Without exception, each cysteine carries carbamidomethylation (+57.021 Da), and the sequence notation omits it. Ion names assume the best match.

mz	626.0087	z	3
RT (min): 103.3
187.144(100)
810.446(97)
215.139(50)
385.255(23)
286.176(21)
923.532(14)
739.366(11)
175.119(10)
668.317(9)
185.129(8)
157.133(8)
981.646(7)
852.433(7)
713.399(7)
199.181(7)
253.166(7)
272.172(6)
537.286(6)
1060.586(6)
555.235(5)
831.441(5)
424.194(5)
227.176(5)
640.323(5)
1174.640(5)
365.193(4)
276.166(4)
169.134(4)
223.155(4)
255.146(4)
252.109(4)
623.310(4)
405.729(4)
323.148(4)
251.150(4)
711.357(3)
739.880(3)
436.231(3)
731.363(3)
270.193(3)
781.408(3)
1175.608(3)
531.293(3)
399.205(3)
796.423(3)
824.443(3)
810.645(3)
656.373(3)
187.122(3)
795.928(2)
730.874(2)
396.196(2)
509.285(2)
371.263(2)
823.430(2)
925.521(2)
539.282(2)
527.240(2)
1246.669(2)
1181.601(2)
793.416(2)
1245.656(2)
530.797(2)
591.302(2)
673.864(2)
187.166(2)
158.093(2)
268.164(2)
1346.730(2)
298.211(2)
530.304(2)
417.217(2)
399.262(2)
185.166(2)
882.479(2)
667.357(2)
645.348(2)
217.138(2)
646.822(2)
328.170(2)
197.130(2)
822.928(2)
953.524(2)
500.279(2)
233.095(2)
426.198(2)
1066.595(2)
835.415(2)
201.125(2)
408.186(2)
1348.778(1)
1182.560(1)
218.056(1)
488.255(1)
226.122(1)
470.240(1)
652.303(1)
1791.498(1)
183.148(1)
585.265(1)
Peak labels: 157.133 [LA-CO internal], 158.093 [y(1)-NH3+], 175.119 [y(1)+], 185.129 [LA internal], 187.144 [a(2)+], 197.130 [b(2)-H2O+], 215.139 [b(2)+], 223.155 [HL-CO internal], 233.095 [MT internal], 251.150 [HL internal], 252.109 [NH internal], 255.146 [y(2)-NH3+], 268.164 [b(3)-H2O+], 272.172 [y(2)+], 286.176 [b(3)+], 298.211 [LAL internal], 323.148 [ANH internal], 365.193 [NHL internal], 371.263 [a(4)+], 385.255 [y(3)+], 399.262 [b(4)+], 405.729 [y(8)++], 417.217 [ALMT internal], 424.194 [TANH internal], 426.198 [PGGVD internal], 436.231 [ANHL internal], 500.279 [y(4)+], 530.304 [b(5)+], 530.797 [y(10)++], 539.282 [PGGVDL internal], 656.373 [y(6)+], 673.864 [y(13)++], 713.399 [y(7)+], 730.874 [y(14)-NH3++], 793.416 [y(8)-NH3+], 795.928 [y(15)++], 796.423 [y(15)++ M+1], 810.446 [y(8)+], 822.928 [y(16)-NH3++], 823.430 [y(16)-NH3++ M+1], 831.441 [y(16)++], 923.532 [y(9)+], 1060.586 [y(10)+], 1174.640 [y(11)+], 1245.656 [y(12)+], 1246.669 [y(12)+ M+1], 1346.730 [y(13)+]
Possible sequences:
1. TLALMTANHLPGGVDLPR (confidence 99%)
PTMs: none | Theoretical neutral mass: 1875.0037 Da | Matched intensity: 73%

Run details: The sample was taken from Cupriavidus metallidurans CH34. Sample conditions: medium: Tris-buffered mineral salt medium with sodium gluconate. Digestion protease: trypsin. Mass spectrometer: Orbitrap Exploris 480. Fragmentation method: HCD.